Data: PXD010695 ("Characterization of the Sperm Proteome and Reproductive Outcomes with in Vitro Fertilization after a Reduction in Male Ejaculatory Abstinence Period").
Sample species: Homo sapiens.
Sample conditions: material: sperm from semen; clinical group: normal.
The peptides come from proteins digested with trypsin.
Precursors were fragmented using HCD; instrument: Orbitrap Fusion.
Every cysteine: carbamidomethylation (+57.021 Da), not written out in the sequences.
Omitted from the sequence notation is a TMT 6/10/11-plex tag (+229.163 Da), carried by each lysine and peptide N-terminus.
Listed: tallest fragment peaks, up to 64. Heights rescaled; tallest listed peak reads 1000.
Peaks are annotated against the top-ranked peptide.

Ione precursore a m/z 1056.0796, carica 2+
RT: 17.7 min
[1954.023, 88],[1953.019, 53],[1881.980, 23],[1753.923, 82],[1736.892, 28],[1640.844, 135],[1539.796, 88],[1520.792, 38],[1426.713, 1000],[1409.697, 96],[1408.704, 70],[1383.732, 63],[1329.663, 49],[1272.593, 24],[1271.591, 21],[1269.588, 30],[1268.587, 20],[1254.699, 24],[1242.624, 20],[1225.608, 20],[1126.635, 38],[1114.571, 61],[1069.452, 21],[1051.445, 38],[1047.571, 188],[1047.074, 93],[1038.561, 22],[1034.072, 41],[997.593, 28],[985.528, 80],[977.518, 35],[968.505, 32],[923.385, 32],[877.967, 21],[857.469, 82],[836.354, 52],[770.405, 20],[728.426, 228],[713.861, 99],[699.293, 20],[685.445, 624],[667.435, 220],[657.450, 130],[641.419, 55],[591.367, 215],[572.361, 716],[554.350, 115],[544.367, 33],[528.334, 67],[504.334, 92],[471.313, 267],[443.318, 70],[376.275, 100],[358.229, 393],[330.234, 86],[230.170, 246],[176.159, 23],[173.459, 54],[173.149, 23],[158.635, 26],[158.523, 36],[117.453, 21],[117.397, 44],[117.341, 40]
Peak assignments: 376.275: y1 +K | 504.334: y2 +Q | 591.367: y3 +S | 728.426: y4 +H | 857.469: y5 +E | 985.528: y6 +Q | 1114.571: y7 +E | 1242.624: y8 +Q | 1329.663: y9 +S | 1426.713: y10 +P | 713.861: y10^2 | 1539.796: y11 +I | 770.405: y11^2 | 1640.844: y12 +T | 1753.923: y13 +I | 358.229: b1 +Q | 471.313: b2 +I | 572.361: b3 +T | 685.445: b4 +I | 997.593: b7 +PSQ | 1126.635: b8 +E | 1254.699: b9 +Q | 1383.732: b10 +E | 1520.792: b11 +H | 968.505: y6-NH3 | 1225.608: y8-NH3 | 1408.704: y10-H2O | 1409.697: y10-NH3 | 1736.892: y13-NH3 | 554.350: b3-H2O | 667.435: b4-H2O | 330.234: a1 | 443.318: a2 | 544.367: a3 | 657.450: a4 | 1047.074: precursor-H2O^2 | 1047.571: precursor-NH3^2 | 699.293: PSQEQE internal | 230.170: whole tag
Hits:
  QITIPSQEQEHSQK (0.99)
Elemental formula: C85[13C]8H153N23[15N]2O30
Matched intensity: 87%
Bond coverage: 13 of 13
Taxon: Homo sapiens
Precursor neutral mass: 2110.145 Da
Order not fixed by the main ion series: none